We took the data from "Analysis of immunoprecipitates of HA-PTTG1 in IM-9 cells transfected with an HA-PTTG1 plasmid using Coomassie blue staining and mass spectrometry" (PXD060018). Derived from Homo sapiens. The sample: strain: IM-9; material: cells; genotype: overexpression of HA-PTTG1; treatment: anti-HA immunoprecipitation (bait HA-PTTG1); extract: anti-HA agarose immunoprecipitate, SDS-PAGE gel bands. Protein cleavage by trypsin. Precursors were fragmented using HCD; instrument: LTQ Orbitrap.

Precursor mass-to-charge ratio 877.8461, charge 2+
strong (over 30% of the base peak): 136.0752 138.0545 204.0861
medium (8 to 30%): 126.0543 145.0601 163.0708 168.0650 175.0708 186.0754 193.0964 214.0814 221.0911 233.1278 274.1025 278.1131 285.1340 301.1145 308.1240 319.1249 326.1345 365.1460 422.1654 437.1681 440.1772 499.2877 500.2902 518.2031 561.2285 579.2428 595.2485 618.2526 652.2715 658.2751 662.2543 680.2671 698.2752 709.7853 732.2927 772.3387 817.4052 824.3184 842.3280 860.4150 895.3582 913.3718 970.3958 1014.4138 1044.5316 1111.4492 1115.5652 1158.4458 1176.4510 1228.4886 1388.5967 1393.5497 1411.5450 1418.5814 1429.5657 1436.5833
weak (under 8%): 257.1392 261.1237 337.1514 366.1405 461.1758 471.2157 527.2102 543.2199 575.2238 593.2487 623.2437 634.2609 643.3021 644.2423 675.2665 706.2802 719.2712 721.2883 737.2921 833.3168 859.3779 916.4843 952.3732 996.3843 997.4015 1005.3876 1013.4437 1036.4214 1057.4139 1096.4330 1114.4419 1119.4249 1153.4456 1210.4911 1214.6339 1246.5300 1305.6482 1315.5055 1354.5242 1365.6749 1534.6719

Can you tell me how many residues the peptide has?
Residue count: 21.

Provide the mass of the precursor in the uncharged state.
(m/z − 1.00728) × 2 = 1753.678 Da.

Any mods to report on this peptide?
Modifications to report: none.

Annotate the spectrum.
y2 +GS = 163.0708; y3 +Y = 326.1345; y5 +GG = 440.1772; y6 +S = 527.2102; y9 +GGG = 698.2752; y11 +GS = 842.3280; y12 +Y = 1005.3876; y14 +GG = 1119.4249; y15 +G = 1176.4510; y17 +PY = 1436.5833; b2 +SS = 175.0708; b4 +GS = 319.1249; b6 +PY = 579.2428; b10 = 913.3718; b11 +G = 970.3958; b12 +S = 1057.4139; b13 +G = 1114.4419; b15 +GG = 1228.4886; b16 +S = 1315.5055; b18 +GG = 1429.5657; y2-H2O = 145.0601; y3-H2O = 308.1240; y4-H2O = 365.1460; y5-H2O = 422.1654; y8-H2O = 623.2437; y9-H2O = 680.2671; y11-H2O = 824.3184; y15-H2O = 1158.4458; y17-H2O = 1418.5814; b3-H2O = 214.0814; b4-H2O = 301.1145; b6-H2O = 561.2285; b7-H2O = 618.2526; b8-H2O = 675.2665; b9-H2O = 732.2927; b10-H2O = 895.3582; b11-H2O = 952.3732; b13-H2O = 1096.4330; b14-H2O = 1153.4456; b15-H2O = 1210.4911; b17-H2O = 1354.5242; b18-H2O = 1411.5450; internal YG-CO = 193.0964; internal YG = 221.0911; internal PY-CO = 233.1278; internal PY = 261.1237; internal YGG = 278.1131; internal PYGGGY = 595.2485; immonium Y = 136.0752

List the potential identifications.
- SSGSPYGGGYGSGGGSGGYGS: 99%

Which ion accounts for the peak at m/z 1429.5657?
The identity of the m/z 1429.5657 peak is b18: the first 18 residues (SSGSPYGGGYGSGGGSGG), charge 1+.

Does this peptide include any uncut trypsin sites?
No.

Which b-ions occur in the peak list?
b2, b4, b6, b10, b11, b12, b13, b15, b16 and b18.

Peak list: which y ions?
y2, y3, y5, y6, y9, y11, y12, y14, y15 and y17.